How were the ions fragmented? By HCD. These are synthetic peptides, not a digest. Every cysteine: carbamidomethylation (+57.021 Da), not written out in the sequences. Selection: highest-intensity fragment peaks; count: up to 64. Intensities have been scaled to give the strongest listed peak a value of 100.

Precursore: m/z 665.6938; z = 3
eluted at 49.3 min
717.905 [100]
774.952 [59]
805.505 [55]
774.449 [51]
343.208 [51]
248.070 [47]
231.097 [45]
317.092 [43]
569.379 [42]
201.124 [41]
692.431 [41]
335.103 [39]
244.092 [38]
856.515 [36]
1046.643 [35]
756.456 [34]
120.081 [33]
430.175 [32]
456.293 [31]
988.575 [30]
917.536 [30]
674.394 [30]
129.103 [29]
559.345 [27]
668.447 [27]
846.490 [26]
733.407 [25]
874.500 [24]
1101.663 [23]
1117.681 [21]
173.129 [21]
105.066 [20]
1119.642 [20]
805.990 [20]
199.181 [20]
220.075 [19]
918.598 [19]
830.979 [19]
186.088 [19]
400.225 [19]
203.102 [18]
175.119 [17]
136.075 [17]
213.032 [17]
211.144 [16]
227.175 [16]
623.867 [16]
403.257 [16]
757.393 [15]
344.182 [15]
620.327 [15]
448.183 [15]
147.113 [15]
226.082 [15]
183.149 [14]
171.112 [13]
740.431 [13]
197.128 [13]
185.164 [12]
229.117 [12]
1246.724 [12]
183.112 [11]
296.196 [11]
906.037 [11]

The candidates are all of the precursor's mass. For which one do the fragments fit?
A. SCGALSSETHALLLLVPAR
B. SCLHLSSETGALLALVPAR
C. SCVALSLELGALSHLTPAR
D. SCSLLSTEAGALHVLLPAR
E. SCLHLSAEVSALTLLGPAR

D - SCSLLSTEAGALHVLLPAR.

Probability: 0.99
Peaks accounted for:
717.91,y14^2
774.95,y15^2 iso1
805.51,y7
774.45,y15^2
343.21,y3
248.07,b2
231.10,TE internal
317.09,b3-H2O
569.38,y5
201.12,SL internal
335.10,b3
1046.64,y10
430.18,b4-H2O
456.29,y4
674.39,y13^2
559.35,y11^2
668.45,y6
874.50,y17^2
1117.68,y11
173.13,SL-CO internal
199.18,LL-CO internal
220.08,a2
918.60,y8
830.98,y16^2
203.10,TE-CO internal
175.12,y1
211.14,LP internal
227.18,LL internal
623.87,y12^2
403.26,y7^2
448.18,b4
183.15,LP-CO internal
1246.72,y12
183.11,SL-H2O internal